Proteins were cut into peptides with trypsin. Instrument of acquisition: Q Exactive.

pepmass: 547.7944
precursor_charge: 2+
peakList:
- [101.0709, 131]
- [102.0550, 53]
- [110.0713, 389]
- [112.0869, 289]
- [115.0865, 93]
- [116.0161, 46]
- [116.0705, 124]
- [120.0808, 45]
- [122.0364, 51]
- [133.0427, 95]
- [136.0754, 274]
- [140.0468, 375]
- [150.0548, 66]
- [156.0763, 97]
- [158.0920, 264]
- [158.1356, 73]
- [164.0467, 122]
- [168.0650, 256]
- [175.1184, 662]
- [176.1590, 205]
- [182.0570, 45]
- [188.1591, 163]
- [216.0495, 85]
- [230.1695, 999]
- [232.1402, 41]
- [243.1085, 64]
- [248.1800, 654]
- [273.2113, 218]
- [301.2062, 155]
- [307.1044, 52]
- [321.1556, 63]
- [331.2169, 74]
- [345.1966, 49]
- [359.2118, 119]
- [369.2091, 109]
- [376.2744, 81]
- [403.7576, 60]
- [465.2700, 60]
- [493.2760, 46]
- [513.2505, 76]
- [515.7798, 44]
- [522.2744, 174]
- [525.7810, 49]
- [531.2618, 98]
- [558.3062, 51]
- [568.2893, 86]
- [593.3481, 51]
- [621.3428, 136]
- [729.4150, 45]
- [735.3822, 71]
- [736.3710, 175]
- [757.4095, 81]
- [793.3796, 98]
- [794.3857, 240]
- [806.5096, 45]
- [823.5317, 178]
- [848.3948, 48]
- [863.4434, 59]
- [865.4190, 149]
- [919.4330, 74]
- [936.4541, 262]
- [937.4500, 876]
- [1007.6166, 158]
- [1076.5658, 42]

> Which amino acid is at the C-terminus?
Residue: arginine (R).

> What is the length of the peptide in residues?
A total of 7 residues.

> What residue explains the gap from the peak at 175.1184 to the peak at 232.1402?
Observed 57.0218, residue mass 57.0215, matched to glycine (G).

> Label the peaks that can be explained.
Q immonium 101.0709
E immonium 102.0550
R-NH3 immonium 112.0869
Y immonium 136.0754
y_1-NH3 158.0920
y_1 175.1184
cleaved tag 230.1695
y_2 232.1402
a_1 331.2169
b_1 359.2118
b_2 522.2744
a_3 593.3481
b_3 621.3428
b_4 735.3822
y_6 736.3710
b_5 863.4434

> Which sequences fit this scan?
(tmt)-EYVNQGR (98%)

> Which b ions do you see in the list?
b1, b2, b3, b4 and b5.

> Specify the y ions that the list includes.
y1, y2 and y6.